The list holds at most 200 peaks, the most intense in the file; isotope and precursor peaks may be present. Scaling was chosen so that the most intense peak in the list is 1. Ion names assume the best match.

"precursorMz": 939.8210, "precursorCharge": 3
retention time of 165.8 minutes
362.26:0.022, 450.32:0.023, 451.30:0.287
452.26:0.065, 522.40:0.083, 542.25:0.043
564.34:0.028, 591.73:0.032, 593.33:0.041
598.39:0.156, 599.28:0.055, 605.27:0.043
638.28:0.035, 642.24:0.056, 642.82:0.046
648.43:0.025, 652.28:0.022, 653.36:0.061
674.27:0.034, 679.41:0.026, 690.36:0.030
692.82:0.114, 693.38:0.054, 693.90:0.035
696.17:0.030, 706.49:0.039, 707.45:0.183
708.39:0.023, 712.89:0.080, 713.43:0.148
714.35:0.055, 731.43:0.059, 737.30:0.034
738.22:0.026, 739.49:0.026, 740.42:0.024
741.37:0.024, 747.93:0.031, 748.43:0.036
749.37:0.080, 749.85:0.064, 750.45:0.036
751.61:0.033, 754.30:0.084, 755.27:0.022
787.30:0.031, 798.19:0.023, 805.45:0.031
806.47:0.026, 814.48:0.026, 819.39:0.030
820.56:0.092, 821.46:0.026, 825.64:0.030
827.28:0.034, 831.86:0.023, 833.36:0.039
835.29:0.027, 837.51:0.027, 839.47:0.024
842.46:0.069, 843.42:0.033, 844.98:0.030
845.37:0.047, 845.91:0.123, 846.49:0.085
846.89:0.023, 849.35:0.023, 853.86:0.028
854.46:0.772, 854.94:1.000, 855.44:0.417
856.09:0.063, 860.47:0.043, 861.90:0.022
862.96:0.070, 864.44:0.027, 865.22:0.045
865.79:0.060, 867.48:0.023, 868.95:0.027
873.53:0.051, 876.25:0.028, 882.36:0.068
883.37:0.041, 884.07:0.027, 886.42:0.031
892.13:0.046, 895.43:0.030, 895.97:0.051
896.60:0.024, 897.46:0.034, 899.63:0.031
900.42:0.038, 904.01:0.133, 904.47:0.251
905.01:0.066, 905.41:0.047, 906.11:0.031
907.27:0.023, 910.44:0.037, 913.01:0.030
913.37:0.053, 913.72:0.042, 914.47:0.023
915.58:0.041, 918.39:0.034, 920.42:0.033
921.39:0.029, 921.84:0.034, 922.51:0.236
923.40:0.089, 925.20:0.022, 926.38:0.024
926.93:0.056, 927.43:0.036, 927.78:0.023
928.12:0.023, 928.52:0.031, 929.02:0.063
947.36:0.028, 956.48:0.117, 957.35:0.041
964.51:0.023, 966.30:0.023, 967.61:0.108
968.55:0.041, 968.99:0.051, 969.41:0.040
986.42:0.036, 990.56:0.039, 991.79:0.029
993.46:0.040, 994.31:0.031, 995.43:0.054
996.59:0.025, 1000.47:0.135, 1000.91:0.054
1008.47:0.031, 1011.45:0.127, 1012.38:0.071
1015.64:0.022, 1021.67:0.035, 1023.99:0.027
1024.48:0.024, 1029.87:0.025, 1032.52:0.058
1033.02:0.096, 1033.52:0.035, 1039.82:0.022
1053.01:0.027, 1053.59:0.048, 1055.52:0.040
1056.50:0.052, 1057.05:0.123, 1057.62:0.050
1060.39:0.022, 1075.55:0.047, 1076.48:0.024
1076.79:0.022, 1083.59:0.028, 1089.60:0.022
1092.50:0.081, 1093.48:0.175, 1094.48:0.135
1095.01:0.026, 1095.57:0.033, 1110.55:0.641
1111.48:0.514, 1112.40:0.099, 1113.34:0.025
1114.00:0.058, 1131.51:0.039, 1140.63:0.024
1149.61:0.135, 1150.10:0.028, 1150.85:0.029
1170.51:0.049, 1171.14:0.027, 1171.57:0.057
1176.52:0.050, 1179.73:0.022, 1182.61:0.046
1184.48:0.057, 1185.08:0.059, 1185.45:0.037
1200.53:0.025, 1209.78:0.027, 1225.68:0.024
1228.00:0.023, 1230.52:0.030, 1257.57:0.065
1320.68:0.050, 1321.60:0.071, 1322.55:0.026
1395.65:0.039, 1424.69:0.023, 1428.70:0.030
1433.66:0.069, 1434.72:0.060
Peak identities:
451.30 y1+
452.26 y1+ 13C
598.39 y2+
599.28 y2+ 13C
692.82 y9++
713.43 y3+
714.35 y3+ 13C
754.30 b6+
755.27 b6+ 13C
842.46 y4+
843.42 y4+ 13C
854.94 y12++
882.36 b7+
883.37 b7+ 13C
904.47 y13++
922.51 b16-H2O++
956.48 y5+
957.35 y5+ 13C
1011.45 b8+
1012.38 b8+ 13C
1033.02 y15++
1092.50 b9-H2O+
1093.48 b9-NH3+
1094.48 b9-NH3+ 13C
1110.55 b9+ or b19++
1320.68 b11+
Match: TNFDYLQEVPILTLDVNEDFK[TMTpro]
Match probability: 0.99
Modifications: a TMTpro tag on K21
Molecular formula: C123[13C]7H198N26[15N]2O41
Share of listed intensity explained: 32%
Bond coverage: 11 of 20
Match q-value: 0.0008
Protein: Deoxycytidine kinase (DCK, P27707)
Protein positions: 223-243
Organism: Homo sapiens
Observed mass: 2816.441 Da
Order not shown by the fragments: T1-L6, P10-I11, T13-V16

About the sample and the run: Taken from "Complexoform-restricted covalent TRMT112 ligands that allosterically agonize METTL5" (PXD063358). Material from Homo sapiens was analysed. Protease: trypsin. How were the ions fragmented? By CID. Fragment m/z values are accurate only to about 0.5.